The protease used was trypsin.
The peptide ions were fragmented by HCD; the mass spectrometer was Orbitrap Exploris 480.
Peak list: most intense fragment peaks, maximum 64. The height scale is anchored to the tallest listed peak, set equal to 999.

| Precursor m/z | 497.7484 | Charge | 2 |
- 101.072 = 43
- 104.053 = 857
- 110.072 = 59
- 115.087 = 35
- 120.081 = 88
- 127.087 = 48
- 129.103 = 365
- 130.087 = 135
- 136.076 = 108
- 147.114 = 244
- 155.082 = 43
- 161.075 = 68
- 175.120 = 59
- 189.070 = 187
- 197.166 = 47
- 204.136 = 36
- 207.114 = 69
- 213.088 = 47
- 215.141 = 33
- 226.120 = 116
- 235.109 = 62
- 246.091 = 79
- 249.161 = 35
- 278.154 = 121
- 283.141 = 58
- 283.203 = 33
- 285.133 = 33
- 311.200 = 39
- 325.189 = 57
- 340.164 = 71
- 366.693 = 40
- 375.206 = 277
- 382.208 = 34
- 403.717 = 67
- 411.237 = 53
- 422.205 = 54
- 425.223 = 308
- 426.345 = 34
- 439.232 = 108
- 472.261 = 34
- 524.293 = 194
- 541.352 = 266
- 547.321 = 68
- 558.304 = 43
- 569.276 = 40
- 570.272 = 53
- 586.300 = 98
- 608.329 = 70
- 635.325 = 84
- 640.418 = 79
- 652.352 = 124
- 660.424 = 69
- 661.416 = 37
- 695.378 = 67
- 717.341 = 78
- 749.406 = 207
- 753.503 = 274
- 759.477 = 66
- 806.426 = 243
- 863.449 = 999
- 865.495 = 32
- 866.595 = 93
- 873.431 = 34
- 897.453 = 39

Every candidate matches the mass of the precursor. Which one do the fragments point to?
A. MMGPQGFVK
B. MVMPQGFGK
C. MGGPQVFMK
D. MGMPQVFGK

Candidate C. Matching b and y ions: 2 for A, 3 for B, 14 for C and 6 for D.

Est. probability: 99%
Annotated peaks:
  101.072 imm Q
  104.053 imm M
  120.081 imm F
  127.087 int. GP-CO
  129.103 y1-H2O
  130.087 y1-NH3
  147.114 y1
  155.082 int. GP
  161.075 a2
  189.070 b2
  226.120 int. PQ
  246.091 b3
  278.154 y2
  283.141 int. GPQ
  325.189 int. PQV
  340.164 int. GGPQ
  366.693 y6-NH3++
  375.206 y6++
  382.208 int. GPQV
  403.717 y7++
  425.223 y3
  472.261 int. PQVF
  524.293 y4
  570.272 b6
  635.325 y5-NH3
  652.352 y5
  717.341 b7
  749.406 y6
  806.426 y7
  863.449 y8